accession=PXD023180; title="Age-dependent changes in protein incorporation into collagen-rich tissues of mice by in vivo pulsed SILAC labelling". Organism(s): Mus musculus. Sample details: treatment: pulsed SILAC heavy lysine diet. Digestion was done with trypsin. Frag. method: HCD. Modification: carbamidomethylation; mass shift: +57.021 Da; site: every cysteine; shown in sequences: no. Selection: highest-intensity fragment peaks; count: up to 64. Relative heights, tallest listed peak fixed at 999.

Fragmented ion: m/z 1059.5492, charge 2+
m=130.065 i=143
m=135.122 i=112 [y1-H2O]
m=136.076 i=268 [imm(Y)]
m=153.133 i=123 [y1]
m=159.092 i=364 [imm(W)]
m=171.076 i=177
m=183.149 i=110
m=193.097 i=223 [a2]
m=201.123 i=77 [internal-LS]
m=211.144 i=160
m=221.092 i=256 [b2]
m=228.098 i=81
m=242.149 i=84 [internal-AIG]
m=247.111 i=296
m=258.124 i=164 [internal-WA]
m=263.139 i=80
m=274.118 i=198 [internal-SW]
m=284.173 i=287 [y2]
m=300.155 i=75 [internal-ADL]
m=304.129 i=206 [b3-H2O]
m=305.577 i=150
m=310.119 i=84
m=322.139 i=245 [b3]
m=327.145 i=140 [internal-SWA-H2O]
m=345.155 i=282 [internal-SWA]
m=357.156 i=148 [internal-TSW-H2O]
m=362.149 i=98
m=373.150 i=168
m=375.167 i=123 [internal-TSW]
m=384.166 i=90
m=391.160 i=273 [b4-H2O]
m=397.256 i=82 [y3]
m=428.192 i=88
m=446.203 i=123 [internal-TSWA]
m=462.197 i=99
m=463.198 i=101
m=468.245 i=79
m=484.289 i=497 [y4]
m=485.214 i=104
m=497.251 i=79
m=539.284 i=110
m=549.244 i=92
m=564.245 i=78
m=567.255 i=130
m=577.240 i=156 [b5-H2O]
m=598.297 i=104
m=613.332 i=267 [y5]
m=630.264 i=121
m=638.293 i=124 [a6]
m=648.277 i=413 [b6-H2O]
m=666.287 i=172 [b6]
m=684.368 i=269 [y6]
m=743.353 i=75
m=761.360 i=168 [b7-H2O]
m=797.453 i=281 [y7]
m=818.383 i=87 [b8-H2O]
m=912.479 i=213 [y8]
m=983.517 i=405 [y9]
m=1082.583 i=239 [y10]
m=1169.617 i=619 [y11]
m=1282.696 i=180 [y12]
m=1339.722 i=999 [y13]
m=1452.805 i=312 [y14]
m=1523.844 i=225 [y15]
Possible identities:
1. GYTSWAIGLSVADLAESIMK(+6.02)	firm, 99%
Modifications: a heavy SILAC label on K20 | Theoretical neutral mass: 2117.0810 Da | Error: +1.3 ppm | Explained intensity: 77% | Backbone bonds with an ion: 17 of 19 | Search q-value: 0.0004 | Protein's organism: Mus musculus